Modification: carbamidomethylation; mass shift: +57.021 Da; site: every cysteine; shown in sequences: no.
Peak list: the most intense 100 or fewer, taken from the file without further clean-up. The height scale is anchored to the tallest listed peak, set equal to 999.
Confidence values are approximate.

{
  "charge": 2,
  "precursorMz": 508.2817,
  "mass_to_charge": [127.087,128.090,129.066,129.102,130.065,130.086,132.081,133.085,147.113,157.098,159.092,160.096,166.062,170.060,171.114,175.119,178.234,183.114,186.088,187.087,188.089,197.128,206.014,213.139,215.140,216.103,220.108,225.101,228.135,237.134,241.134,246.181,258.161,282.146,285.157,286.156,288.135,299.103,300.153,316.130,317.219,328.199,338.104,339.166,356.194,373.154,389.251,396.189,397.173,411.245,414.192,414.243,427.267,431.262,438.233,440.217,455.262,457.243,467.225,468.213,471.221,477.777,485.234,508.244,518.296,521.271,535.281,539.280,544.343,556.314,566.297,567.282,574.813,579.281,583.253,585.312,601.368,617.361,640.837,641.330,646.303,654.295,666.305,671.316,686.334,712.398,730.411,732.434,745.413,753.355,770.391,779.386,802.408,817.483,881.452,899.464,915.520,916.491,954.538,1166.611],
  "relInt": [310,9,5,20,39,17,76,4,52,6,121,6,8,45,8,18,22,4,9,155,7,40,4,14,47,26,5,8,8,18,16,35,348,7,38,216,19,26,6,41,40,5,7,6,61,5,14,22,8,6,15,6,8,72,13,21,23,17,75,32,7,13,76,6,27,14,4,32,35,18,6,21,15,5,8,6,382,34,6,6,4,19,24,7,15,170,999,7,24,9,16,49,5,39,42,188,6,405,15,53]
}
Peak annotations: y1 +K at 147.113, y2 +V at 246.181, y3 +A at 317.219, y4 +N at 431.262, y5 +L at 544.343, y6 +G at 601.368, y7 +E at 730.411, y8 +W at 916.491, b2 +VW at 286.156, b7 at 770.391, y1-18 at 129.102, y1-17 at 130.086, y7-18 at 712.398, y8-17 at 899.464, b7-17 at 753.355, a2 at 258.161, int GL at 171.114, int NA at 186.088, int LN at 228.135, int GLN at 285.157, int WE-28 at 288.135, int WE at 316.130, int GLNA at 356.194, int WEG at 373.154, W immonium at 159.092, W immonium 13C at 160.096
Match: VWEGLNAVK
Reliability: firm
Elemental formula: C47H74N12O13 | Precursor error: -1.0 ppm | Explained intensity: 65% | Backbone bonds with an ion: 8 of 8 | Precursor neutral mass: 1014.549 Da

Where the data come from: Organisms in this study: Spodoptera frugiperda and Trichoplusia ni. Sample conditions: strain: High Five; material: cells; extract: tryptic peptides, high pH reversed-phase prefractionated; method: MaxQuant Andromeda peak list, HCD FTMS. Proteins were cut into peptides with trypsin. The software merged each recognised isotope cluster into one peak at charge 1.